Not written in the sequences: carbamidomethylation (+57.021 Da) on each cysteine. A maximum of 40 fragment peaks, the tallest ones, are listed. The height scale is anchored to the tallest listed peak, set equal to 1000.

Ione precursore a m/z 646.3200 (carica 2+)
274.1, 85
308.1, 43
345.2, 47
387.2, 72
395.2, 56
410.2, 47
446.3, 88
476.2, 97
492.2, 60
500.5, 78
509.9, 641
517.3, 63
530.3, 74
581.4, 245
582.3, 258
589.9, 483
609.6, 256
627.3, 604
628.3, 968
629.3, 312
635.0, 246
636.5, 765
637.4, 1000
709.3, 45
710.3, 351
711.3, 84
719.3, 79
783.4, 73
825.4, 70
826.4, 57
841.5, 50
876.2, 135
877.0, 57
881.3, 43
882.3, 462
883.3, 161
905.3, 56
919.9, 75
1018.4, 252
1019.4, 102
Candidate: ICK[Label:13C(6)15N(2)]GDHWTTR[Label:13C(6)15N(4)]
Confidence: secure
Mods: a heavy SILAC label on K3 and a heavy SILAC label on R10
Chemical formula: C42[13C]12H84N12[15N]6O16S
Precursor error: -0.3 ppm
Intensity explained: 48%
Cleavages seen: 7 of 9
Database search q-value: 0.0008
Order not shown by the fragments: T8-R10
Fragment ions:
274.1, 85 b(2)
308.1, 43 ?
345.2, 47 ?
387.2, 72 y(3)
395.2, 56 ?
410.2, 47 b(3)
446.3, 88 ?
476.2, 97 ?
492.2, 60 ?
500.5, 78 ?
509.9, 641 y(8)++
517.3, 63 ?
530.3, 74 ?
581.4, 245 ?
582.3, 258 b(5)
589.9, 483 y(9)++
609.6, 256 ?
627.3, 604 ?
628.3, 968 ?
629.3, 312 ?
635.0, 246 ?
636.5, 765 ?
637.4, 1000 prec-H2O++
709.3, 45 ?
710.3, 351 y(5)
711.3, 84 y(5) isotope
719.3, 79 b(6)
783.4, 73 ?
825.4, 70 y(6)
826.4, 57 ?
841.5, 50 ?
876.2, 135 ?
877.0, 57 ?
881.3, 43 ?
882.3, 462 y(7)
883.3, 161 y(7) isotope
905.3, 56 b(7)
919.9, 75 ?
1018.4, 252 y(8)
1019.4, 102 y(8) isotope

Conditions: Derived from Homo sapiens. Proteolysis: trypsin. Instrument for these spectra: LTQ Orbitrap Velos. Expect fragment mass errors of up to 0.5 m/z.